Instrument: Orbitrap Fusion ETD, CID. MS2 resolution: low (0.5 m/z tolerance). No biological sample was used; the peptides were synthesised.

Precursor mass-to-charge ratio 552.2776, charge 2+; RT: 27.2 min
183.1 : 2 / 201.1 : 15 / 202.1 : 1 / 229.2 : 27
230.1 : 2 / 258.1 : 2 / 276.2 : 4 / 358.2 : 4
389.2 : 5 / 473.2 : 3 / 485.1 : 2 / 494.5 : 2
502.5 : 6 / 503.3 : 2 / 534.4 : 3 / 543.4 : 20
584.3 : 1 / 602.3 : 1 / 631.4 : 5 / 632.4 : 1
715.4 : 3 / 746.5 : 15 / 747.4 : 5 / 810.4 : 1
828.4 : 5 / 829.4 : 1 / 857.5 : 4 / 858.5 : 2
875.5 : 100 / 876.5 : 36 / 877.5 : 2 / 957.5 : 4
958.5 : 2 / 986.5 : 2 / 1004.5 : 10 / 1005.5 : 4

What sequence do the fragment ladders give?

The precursor's neutral mass is 1102.541 Da, given m/z 552.2776 and charge 2+.

y series, C-terminal end first, starting from the mass of water plus a proton (19.018):
y2 276.2: +257.2 = possibly A + W, or C(+57.02) + P, or E + K/Q, or R + T
y3 389.2: +113.0 = L/I
y4 502.5: +113.3 = L/I
y5 631.4: +128.9 = E
y6 746.5: +115.1 = D
y7 875.5: +129.0 = E
y8 1004.5: +129.0 = E
What is left from the last y ion to MH+: 99.0 = V

b series | from N-terminus | start H+ (1.007):
b2 229.2: +228.2 = possibly D + L/I, or E + V, or M + P, or N + N
b3 358.2: +129.0 = E
b4 473.2: +115.0 = D
b5 602.3: +129.1 = E
b6 715.4: +113.1 = L/I
b7 828.4: +113.0 = L/I
b8 957.5: +129.1 = E
MH+ minus water minus the last b ion: 128.0 = K/Q

So the match is VEEDELLEK, and its mass works out to 1102.539 Da. Telling L from I or K from Q takes more than these masses.

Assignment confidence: confident
Ions assigned: 276.2 = y2 | 389.2 = y3 | 502.5 = y4 | 631.4 = y5 | 746.5 = y6 | 875.5 = y7 | 1004.5 = y8 | 229.2 = b2 | 358.2 = b3 | 473.2 = b4 | 602.3 = b5 | 715.4 = b6 | 828.4 = b7 | 957.5 = b8 | 857.5 = y7-H2O | 986.5 = y8-H2O | 584.3 = b5-H2O | 810.4 = b7-H2O | 201.1 = a2 | 543.4 = parent-H2O^2+ | 632.4 = y5 isotope | 747.4 = y6 isotope | 829.4 = b7 isotope | 876.5 = y7 isotope | 958.5 = b8 isotope | 1005.5 = y8 isotope